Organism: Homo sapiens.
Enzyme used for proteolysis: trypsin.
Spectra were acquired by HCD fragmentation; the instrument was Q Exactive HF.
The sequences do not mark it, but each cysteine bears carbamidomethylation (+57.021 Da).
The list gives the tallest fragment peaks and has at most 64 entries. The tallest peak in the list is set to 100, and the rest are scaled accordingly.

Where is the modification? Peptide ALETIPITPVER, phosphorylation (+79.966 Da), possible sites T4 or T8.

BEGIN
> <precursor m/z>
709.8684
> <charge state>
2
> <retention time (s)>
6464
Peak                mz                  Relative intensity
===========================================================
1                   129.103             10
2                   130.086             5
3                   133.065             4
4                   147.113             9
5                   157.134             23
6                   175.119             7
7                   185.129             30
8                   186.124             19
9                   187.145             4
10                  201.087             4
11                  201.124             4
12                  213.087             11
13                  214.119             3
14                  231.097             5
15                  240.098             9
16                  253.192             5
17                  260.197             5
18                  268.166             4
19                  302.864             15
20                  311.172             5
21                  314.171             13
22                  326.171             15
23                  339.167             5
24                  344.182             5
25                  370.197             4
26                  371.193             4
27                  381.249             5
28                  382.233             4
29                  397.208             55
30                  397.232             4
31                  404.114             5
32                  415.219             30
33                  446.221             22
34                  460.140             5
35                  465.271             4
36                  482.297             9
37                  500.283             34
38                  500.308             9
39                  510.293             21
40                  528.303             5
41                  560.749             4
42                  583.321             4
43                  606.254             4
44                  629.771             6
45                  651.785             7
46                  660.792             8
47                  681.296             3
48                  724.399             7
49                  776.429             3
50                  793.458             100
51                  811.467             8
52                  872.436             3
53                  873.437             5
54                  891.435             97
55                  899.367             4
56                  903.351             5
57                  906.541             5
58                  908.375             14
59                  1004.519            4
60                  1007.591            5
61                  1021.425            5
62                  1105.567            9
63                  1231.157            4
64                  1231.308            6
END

The modification resides on T8; written in full, ALETIPIT[Phospho]PVER. Putting the modification on T8 matches b4 at 415.219, y7^2 at 446.221 and y7 at 891.435; putting it on T4 does not.

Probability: 0.99
Fragment matches: 175.119 is y1, 500.283 is y4, 681.296 is y5, 891.435 is y7, 446.221 is y7^2, 1004.519 is y8, 1105.567 is y9, 185.129 is b2, 314.171 is b3, 415.219 is b4, 528.303 is b5, 583.321 is y5-H3PO4, 793.458 is y7-H3PO4, 397.232 is y7-H3PO4^2, 906.541 is y8-H3PO4, 1007.591 is y9-H3PO4, 397.208 is b4-H2O, 510.293 is b5-H2O, 157.134 is a2, 500.308 is a5, 213.087 is int. ET-H2O, 231.097 is int. ET, 326.171 is int. PVE, 344.182 is int. LET